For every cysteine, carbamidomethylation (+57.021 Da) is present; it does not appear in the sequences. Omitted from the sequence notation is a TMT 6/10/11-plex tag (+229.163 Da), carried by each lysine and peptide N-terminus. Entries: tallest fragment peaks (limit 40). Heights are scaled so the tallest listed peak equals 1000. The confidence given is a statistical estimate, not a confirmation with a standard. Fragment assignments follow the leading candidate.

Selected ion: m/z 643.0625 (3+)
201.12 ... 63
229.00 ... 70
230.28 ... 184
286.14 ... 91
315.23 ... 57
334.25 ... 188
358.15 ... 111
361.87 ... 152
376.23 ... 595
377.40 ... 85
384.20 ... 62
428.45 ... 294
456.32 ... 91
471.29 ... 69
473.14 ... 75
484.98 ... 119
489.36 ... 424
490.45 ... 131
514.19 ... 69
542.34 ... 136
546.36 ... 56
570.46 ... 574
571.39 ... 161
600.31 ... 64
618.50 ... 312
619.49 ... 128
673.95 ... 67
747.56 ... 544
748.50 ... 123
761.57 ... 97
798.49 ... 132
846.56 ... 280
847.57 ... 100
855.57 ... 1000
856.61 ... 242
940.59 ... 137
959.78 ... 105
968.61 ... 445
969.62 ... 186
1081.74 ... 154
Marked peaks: 855.57 b6, 376.23 y1, 570.46 b3, 747.56 y4, 968.61 b7, 489.36 y2, 618.50 y3, 428.45 a2 or b6^2, 846.56 y5, 856.61 b6 iso1, 334.25 b4^2, 969.62 b7 iso1, 571.39 b3 iso1, 1081.74 b8, 798.49 b5, 490.45 y2 iso1, 619.49 y3 iso1, 748.50 y4 iso1, 484.98 b7^2, 959.78 y6, 847.57 y5 iso1, 456.32 b2, 377.40 y1 iso1, 600.31 y3-H2O, 315.23 a1
Candidate: IINPMGLLVEELK - 0.99
Modified residues: only the fixed ones
Molecular formula: C83[13C]8H157N17[15N]2O23S
Monoisotopic mass: 1926.1630 Da
Explained intensity: 82%
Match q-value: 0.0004
Protein match: Large ribosomal subunit protein mL44 (MRPL44, Q9H9J2)
Organism: Homo sapiens
Measured neutral mass: 1926.166 Da
Stretches of unproven order: I1-I2

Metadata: The sample was prepared from Homo sapiens. The digest was prepared with trypsin. Note that the data were acquired on Orbitrap Fusion with HCD fragmentation. The fragment scans are low resolution (about ±0.5 m/z).